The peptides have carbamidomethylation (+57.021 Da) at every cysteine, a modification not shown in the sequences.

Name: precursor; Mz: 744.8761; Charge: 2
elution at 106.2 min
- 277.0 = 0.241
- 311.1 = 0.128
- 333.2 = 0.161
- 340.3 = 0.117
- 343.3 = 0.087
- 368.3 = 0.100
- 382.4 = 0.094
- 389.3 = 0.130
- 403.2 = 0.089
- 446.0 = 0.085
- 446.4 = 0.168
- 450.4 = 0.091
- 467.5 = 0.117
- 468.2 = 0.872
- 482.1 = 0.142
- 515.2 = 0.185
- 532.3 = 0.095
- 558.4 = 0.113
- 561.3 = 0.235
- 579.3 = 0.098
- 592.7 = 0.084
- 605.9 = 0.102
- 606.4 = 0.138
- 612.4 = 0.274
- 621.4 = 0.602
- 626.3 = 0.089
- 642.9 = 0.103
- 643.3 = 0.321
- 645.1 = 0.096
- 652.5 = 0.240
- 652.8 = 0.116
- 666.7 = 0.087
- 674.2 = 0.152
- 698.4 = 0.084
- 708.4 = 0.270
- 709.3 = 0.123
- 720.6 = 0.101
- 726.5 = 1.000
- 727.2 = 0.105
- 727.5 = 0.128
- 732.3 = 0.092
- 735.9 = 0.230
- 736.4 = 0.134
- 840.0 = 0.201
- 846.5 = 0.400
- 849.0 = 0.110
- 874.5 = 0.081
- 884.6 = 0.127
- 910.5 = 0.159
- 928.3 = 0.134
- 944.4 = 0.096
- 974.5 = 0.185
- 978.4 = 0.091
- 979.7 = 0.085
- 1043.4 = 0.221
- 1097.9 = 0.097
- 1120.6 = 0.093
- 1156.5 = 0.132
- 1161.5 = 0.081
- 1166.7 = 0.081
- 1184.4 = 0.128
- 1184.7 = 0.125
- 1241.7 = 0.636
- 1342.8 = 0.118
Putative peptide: SCGPLQTALDLWK
Estimated probability: 0.99
PTMs: only the fixed ones
Formula: C66H105N17O20S
Monoisotopic mass: 1487.7443 Da
Precursor error: -4.4 ppm
Matched intensity: 38%
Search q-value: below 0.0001
From protein: Ribulose bisphosphate carboxylase large chain (rbcL, Q9GFX2)
Position in protein: 425-437
Species: Prymnesium parvum
Measured neutral mass: 1487.738 Da
Fragment matches: 333.2 is y2, 446.4 is y3, 515.2 is b5, 561.3 is y4, 621.4 is y11 2+, 626.3 is b6-NH3, 643.3 is b6, 674.2 is y5, 735.9 is prec-H2O 2+, 846.5 is y7, 910.5 is b9-H2O, 928.3 is b9, 974.5 is y8, 1043.4 is b10, 1156.5 is b11, 1166.7 is y10-H2O, 1184.7 is y10, 1241.7 is y11, 1342.8 is b12

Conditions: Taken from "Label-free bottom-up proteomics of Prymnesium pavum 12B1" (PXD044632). In terms of species, the sample is from Prymnesium parvum. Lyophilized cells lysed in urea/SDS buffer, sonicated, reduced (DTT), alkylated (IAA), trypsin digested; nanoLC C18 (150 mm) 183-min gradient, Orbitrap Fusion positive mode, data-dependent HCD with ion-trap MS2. Recorded for this sample: strain: 12B1; material: lyophilized cell pellet; extract: tryptic peptides (urea/SDS lysate). The proteins were cleaved with trypsin. Fragmentation: CID; instrument: Orbitrap Fusion. The fragment scans are low resolution (about ±0.5 m/z).